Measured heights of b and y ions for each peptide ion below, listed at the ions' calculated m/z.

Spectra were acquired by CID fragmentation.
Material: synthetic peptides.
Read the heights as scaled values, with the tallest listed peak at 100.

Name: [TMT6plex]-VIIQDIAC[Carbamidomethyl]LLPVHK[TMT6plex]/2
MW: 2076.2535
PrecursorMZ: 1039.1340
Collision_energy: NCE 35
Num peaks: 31
329.239 6 b1
376.276 20 y1
442.323 14 b2
513.335 23 y2
555.407 13 b3
583.849 1 y8++
612.403 3 y3
683.465 8 b4
709.456 100 y4
761.934 1 y11++
798.492 50 b5
818.476 1 y12++
822.540 25 y5
851.500 3 b13++
875.018 7 y13++
911.576 29 b6
935.624 9 y6
982.613 29 b7
1095.655 20 y7
1142.644 22 b8
1166.692 28 y8
1255.728 42 b9
1279.776 30 y9
1368.812 72 b10
1394.803 14 y10
1465.865 1 b11
1522.861 10 y11
1564.933 10 b12
1635.945 13 y12
1701.992 12 b13
1749.029 11 y13

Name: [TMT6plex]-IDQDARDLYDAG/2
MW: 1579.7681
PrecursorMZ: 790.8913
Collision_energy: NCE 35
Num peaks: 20
343.254 4 b1
458.281 16 b2
464.756 2 b6++
522.270 13 b7++
562.254 1 y10++
578.812 3 b8++
586.340 3 b3
619.768 2 y11++
653.278 3 y6
660.343 10 b9++
701.367 61 b4
717.857 100 b10++
753.375 35 b11++
772.404 8 b5
809.379 1 y7
880.416 53 y8
995.443 2 y9
1043.532 1 b7
1123.501 8 y10
1238.528 4 y11

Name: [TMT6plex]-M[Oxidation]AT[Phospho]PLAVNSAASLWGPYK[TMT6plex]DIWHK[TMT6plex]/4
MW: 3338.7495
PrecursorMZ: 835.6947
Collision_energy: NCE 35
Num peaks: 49
350.211 2 y3++
376.276 15 y1
377.206 7 b1
406.753 6 y4++
428.932 1 y6+++
448.243 5 b2
464.266 3 y5++
513.335 10 y2
515.638 6 y8+++
534.645 9 y9+++
596.671 15 y10+++
629.257 7 b3
634.366 4 y11+++
642.895 9 y6++
663.377 8 y12+++
687.056 7 y13+++
699.414 15 y3
710.735 6 y14+++
724.427 5 y7++
726.310 5 b4
739.746 8 y15+++
772.953 61 y8++
777.760 16 y16+++
801.464 56 y9++
839.394 6 b5
872.156 3 y19+++
894.503 100 y10++
904.507 15 y20+++
910.431 24 b6
927.525 6 y5
951.046 14 y11++
964.845 1 y21+++
988.834 8 b22+++
994.562 37 y12++
1009.499 23 b7
1030.080 44 y13++
1065.599 15 y14++
1109.115 16 y15++
1123.542 7 b8
1166.136 11 y16++
1207.123 2 b18++
1210.574 1 b9
1215.670 5 y17++
1251.189 1 y18++
1264.637 3 b19++
1307.731 1 y19++
1321.179 1 b20++
1352.648 2 b11
1414.218 1 b21++